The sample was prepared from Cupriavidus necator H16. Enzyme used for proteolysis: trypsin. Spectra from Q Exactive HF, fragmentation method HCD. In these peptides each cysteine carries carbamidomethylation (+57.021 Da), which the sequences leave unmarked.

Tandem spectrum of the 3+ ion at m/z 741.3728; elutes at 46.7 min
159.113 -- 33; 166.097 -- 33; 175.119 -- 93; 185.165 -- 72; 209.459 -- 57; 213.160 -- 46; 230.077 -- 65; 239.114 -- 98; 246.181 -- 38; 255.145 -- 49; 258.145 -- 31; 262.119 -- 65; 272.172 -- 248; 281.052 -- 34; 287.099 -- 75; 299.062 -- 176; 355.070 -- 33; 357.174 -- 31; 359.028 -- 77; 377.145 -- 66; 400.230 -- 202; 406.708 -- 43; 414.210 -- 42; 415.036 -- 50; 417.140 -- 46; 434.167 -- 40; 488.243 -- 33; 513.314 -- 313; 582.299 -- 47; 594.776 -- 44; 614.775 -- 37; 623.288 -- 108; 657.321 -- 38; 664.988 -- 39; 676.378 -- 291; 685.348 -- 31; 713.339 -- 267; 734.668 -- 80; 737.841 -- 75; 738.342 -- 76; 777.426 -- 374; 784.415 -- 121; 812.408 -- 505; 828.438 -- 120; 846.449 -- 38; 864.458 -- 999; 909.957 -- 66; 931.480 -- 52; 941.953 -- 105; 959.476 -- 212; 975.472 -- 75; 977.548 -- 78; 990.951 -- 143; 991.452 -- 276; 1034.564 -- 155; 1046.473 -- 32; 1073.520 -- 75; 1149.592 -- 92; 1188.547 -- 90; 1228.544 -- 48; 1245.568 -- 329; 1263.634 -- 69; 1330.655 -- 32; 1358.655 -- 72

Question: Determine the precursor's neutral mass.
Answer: 2221.097 Da, from (m/z − 1.00728) × 3.

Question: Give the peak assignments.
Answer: 175.119 is y1, 272.172 is y2, 400.230 is y3, 513.314 is y4, 676.378 is y5, 777.426 is y6, 864.458 is y7, 977.548 is y8, 1034.564 is y9, 1149.592 is y10, 1263.634 is y11, 414.210 is b4, 582.299 is b6, 713.339 is b7, 357.174 is b7²⁺, 812.408 is b8, 406.708 is b8²⁺, 959.476 is b9, 1073.520 is b10, 1188.547 is b11, 594.776 is b11²⁺, 1245.568 is b12, 623.288 is b12²⁺, 1358.655 is b13, 255.145 is y2-NH3, 846.449 is y7-H2O, 1228.544 is b12-NH3, 614.775 is b12-NH3²⁺, 685.348 is a7, 784.415 is a8, 931.480 is a9, 1330.655 is a13, 230.077 is ND internal, 258.145 is GLS internal, 262.119 is FN internal, 287.099 is NDG internal, 377.145 is FND internal, 434.167 is FNDG internal

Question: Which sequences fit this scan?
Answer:
1. AADRPAMVFNDGLSTYIQPR (confidence 99%)

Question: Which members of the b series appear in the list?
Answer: b4, b6, b7, b8, b9, b10, b11, b12 and b13.